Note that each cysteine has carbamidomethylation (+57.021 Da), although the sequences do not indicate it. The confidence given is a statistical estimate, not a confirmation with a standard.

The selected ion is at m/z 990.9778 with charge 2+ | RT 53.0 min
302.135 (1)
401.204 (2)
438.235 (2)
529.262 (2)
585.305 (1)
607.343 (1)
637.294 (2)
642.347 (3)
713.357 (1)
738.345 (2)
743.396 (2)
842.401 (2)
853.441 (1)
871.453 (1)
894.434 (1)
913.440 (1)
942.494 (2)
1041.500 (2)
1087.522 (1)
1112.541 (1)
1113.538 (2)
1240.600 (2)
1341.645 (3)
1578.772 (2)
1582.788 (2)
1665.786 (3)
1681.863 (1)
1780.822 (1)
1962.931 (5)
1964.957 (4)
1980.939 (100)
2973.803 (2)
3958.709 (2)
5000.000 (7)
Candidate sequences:
1. SIDSPHTGVMAYDLSYPK - highly likely
Formula: C88H133N21O29S
Share of listed intensity explained: 68%
Bond coverage: 7 of 17
Source protein: Carboxypeptidase Q (EDS130_LOCUS1901, A0A813NVR9)
Fragment matches: 607.343: y5, 1087.522: y9, 1578.772: y14, 1665.786: y15 +S, 1780.822: y16 +D, 637.294: b6, 738.345: b7 +T, 894.434: b9 +GV, 1980.939: precursor

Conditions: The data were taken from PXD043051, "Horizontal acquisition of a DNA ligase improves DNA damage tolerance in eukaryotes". The material is from Adineta vaga. Conditions of this sample: material: whole animal soluble protein extract. Peptides were generated by digestion with trypsin. MS used: timsTOF Pro.